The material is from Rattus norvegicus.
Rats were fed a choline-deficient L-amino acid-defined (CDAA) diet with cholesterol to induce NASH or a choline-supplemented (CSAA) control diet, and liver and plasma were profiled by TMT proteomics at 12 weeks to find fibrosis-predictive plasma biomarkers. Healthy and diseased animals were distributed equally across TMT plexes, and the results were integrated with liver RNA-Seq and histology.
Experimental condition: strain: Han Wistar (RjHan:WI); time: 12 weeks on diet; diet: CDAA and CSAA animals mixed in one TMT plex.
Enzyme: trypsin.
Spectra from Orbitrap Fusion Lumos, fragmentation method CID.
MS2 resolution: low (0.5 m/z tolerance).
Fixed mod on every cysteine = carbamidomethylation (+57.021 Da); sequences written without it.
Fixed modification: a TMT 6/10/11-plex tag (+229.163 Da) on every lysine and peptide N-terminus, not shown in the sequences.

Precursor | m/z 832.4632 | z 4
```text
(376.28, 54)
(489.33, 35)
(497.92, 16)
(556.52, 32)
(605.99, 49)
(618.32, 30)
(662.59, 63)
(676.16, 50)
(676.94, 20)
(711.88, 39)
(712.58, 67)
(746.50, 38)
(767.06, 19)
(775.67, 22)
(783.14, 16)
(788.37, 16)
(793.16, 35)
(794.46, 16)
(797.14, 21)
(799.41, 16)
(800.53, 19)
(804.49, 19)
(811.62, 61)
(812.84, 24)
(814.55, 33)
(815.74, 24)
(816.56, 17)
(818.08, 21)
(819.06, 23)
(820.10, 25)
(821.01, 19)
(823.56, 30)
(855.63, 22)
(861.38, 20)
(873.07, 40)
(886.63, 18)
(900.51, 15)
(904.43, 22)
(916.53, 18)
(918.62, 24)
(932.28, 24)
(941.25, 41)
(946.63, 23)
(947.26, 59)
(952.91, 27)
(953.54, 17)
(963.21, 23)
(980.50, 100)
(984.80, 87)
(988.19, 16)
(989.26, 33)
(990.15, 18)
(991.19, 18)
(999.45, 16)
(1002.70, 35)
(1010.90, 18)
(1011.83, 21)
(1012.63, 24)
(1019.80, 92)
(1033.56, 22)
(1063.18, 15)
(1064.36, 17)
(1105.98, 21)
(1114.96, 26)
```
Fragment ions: 376.28: y1 +K; 489.33: y2 +L; 618.32: y3 +E; 746.50: y4 +Q; 873.07: y14++; 952.91: y15++ +C; 1002.70: y16++ +V; 1012.63: b8; 963.21: b17++; 1019.80: b18++ +I; 1063.18: b19++ +S; 783.14: b13-H2O++; 811.62: b14-H2O++
Potential peptides: {"LSPALDSVVVIVCGGNNISSQQLQELK": 0.90}
Modifications: only the fixed ones; Monoisotopic mass: 3325.8321 Da; Protein: Serine dehydratase-like (Sdsl, A0A6N3IN21); Position in protein: 297-323; Organism: Rattus norvegicus; Stretches of unproven order: L1-V8, V9-I11, G14-N17, S20-L23